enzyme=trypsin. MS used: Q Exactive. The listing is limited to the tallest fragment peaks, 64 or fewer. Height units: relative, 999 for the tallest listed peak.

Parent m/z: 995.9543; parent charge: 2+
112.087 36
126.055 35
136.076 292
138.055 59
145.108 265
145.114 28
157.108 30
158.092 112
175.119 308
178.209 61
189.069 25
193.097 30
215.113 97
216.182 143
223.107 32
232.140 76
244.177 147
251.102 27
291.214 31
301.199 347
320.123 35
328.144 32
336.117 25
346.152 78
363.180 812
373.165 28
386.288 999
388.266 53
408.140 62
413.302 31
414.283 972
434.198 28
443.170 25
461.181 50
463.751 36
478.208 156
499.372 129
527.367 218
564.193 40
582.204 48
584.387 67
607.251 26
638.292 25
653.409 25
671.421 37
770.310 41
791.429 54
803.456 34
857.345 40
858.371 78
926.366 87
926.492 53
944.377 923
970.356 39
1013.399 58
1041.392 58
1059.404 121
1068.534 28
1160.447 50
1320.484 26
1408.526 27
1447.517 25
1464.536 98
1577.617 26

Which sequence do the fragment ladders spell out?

The uncharged mass of the precursor at m/z 995.9543 (2+) is 1989.894 Da.

The y ions, taken from the C-terminus, build up from water plus a proton (19.018):
y1 175.119: +156.101 = R
y2 232.140: +57.021 = G
y3 363.180: +131.040 = M
y4 478.208: +115.028 = D
y5 607.251: +129.043 = E
y6 770.310: +163.059 = Y
y7 857.345: +87.035 = S
y8 944.377: +87.032 = S
y9 1059.404: +115.027 = tentatively D
y10 1160.447: +101.043 = T
y11 1320.484: +160.037 = C(+57.02)
y13 1464.536: +144.052 = maybe G + S; order not shown
y14 1577.617: +113.081 = L/I
Last y ion to whole peptide (MH+): 413.28 = maybe L/I + R, after taking off the terminal +144.10; order not shown

Here is the b series, read from the N-terminus and starting from a proton (1.007):
b1 244.177: +243.170 = V with the terminal +144.10
b2 301.199: +57.022 = G
b3 414.283: +113.084 = L/I
b4 527.367: +113.084 = L/I
b5 584.387: +57.020 = G
b6 671.421: +87.034 = S

From these steps alone: [iTRAQ4plex]-VGLLGSC[Carbamidomethyl]T<gap 115.027>SSYEDMGR. I and L are not distinguished.

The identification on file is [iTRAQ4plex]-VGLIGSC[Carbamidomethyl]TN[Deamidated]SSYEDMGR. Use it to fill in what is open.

N[Deamidated] accounts for the 115.027 gap (calc. 115.027).
The whole peptide comes to 1989.889 Da, against 1989.894 measured.

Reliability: confident, 99%
Explained peaks: 175.119: y1; 232.140: y2; 363.180: y3; 478.208: y4; 607.251: y5; 770.310: y6; 857.345: y7; 944.377: y8; 1059.404: y9; 1160.447: y10; 1320.484: y11; 1464.536: y13; 1577.617: y14; 244.177: b1; 301.199: b2; 414.283: b3; 527.367: b4; 584.387: b5; 671.421: b6; 157.108: y1-H2O; 158.092: y1-NH3; 215.113: y2-NH3; 346.152: y3-NH3; 461.181: y4-NH3; 926.366: y8-H2O; 1041.392: y9-H2O; 1447.517: y13-NH3; 653.409: b6-H2O; 216.182: a1; 386.288: a3; 499.372: a4; 189.069: int. MG; 223.107: int. SY-CO; 251.102: int. SY; 408.140: int. YED; 112.087: immonium R-NH3; 136.076: immonium Y; 145.108: intact tag